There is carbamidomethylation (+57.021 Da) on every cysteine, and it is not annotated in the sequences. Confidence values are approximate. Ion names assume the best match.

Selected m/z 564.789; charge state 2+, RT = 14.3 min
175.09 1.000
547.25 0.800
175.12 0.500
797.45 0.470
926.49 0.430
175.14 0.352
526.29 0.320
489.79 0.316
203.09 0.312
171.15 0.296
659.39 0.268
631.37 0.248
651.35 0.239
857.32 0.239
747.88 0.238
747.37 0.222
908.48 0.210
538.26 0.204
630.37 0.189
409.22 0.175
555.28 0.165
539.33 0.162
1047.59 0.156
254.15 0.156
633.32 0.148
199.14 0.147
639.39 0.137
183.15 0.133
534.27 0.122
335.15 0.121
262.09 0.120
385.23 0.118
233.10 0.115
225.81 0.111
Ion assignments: y4 526.29 | y5 639.39 | y7 797.45 | y8 926.49 | b2 203.09 | y8-H2O 908.48 | a2 175.09 | SALH internal 409.22
First choice: AMESALHLEK
Confidence: fairly high, 90%
Next best: -
Monoisotopic mass: 1127.5645 Da
Explained intensity: 34%
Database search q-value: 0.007
Measured neutral mass: 1127.563 Da

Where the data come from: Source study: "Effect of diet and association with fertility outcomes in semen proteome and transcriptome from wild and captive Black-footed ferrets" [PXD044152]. Taxon: Mustela nigripes. Semen from wild and captive black-footed ferrets kept on different diets (wild prairie dog diet, control horsemeat diet, vitamin E supplemented diet, carcass diet) was profiled by proteomics and transcriptomics to explore links between diet, captivity and fertility. For proteomics, semen from animals of the same diet group was pooled because protein amounts were small. The proteins were cleaved with trypsin.